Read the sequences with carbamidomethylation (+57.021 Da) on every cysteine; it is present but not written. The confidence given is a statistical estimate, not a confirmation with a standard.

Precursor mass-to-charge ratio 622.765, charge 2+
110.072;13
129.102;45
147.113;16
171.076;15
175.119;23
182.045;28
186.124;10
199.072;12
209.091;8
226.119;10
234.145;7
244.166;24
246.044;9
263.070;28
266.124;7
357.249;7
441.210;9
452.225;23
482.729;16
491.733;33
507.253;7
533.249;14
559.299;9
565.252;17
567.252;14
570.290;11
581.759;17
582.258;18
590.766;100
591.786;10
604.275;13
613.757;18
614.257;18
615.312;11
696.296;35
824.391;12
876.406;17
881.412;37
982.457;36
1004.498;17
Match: DM[Oxidation]TGKEDNYR (0.99)
PTMs: oxidation on M2 | Share of listed intensity explained: 59% | Backbone bonds with an ion: 8 of 9 | Protein match: Coatomer subunit gamma-1 (COPG1, Q9Y678) | Residues: 112-121 | Taxon: Homo sapiens | Neutral mass: 1243.515 Da | Stretches of unproven order: N8-Y9
Ions assigned: 175.119 (y1), 186.124 (GK internal), 199.072 (b2-CH4SO), 263.070 (b2), 441.210 (y7^2), 452.225 (y3), 482.729 (y8-H2O^2), 491.733 (y8^2), 533.249 (y9-CH4SO^2), 565.252 (y9^2), 567.252 (y4), 590.766 (parent-CH4SO^2), 613.757 (parent-H2O^2), 614.257 (parent-NH3^2), 696.296 (y5), 824.391 (y6), 881.412 (y7), 982.457 (y8)

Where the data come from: The sample comes from Homo sapiens. Proteolysis was carried out with trypsin. Instrument used: Q Exactive Plus. Fragmentation used: HCD.